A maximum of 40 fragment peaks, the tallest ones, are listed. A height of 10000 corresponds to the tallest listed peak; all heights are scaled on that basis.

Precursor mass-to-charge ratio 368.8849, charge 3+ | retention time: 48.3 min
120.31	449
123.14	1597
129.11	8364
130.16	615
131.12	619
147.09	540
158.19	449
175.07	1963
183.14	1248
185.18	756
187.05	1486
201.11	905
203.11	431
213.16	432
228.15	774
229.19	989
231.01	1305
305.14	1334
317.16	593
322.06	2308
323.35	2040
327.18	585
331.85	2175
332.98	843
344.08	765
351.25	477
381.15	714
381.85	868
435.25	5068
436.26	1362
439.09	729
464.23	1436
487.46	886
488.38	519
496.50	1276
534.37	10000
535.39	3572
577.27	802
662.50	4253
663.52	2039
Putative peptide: LDDVKVIFR
Chance of being right: 0.99
Chemical formula: C51H85N13O14; Precursor mass error: -0.9 ppm; Order not shown by the fragments: none
Fragment ions: 158.19 is y1-NH3+ | 175.07 is y1+ | 201.11 is a2+ | 213.16 is b4-H2O++ | 229.19 is b2+ | 305.14 is y2-NH3+ | 322.06 is y2+ | 331.85 is y5++ | 344.08 is b3+ | 381.15 is y6++ | 435.25 is y3+ | 436.26 is y3+ isotope | 439.09 is y7++ | 487.46 is y8-H2O++ | 496.50 is y8++ | 534.37 is y4+ | 535.39 is y4+ isotope | 662.50 is y5+ | 663.52 is y5+ isotope

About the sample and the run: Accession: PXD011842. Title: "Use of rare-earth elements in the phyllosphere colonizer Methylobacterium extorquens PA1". Organism: Methylorubrum extorquens PA1. Sample conditions: strain: PA1; material: bacterial cells; setting: in planta (Arabidopsis thaliana phyllosphere). Enzyme used for proteolysis: trypsin. Acquisition details: instrument Orbitrap Fusion, fragmentation HCD. Low-resolution MS/MS; allow 0.5 m/z on fragment masses.